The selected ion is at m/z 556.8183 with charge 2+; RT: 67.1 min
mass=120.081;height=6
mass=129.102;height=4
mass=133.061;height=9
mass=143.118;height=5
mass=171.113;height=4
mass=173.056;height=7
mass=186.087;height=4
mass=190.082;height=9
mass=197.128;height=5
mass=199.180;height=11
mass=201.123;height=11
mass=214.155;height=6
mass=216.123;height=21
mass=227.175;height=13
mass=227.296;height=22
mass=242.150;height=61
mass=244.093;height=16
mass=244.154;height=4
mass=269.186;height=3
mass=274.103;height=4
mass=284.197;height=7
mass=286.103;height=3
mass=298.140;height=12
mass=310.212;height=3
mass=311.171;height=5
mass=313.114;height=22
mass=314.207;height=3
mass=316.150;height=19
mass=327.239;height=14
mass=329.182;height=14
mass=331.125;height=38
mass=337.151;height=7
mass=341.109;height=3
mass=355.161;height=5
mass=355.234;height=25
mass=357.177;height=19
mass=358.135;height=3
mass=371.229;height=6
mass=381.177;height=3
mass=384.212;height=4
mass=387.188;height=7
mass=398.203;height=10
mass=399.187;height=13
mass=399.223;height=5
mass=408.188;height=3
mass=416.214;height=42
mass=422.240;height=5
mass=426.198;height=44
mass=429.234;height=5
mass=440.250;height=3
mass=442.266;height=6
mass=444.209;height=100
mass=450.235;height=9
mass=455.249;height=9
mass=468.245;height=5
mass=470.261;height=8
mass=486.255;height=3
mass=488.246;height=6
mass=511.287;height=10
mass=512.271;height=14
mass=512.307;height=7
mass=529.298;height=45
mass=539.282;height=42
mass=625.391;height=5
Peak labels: 133.061 -> y1+ +N; 190.082 -> y2+ +G; 488.246 -> y5+ +LGQ; 227.175 -> b2+ +IL; 625.391 -> b6+; 173.056 -> y2-NH3+; 358.135 -> y4-NH3+; 199.180 -> a2+
Interpretation: ILIEGVLGQGN
Certainty: about even
Precursor neutral mass: 1111.622 Da

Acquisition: The specimen is from Homo sapiens. Digestion of the proteins employed trypsin. These are HCD spectra acquired on Orbitrap Exploris 480.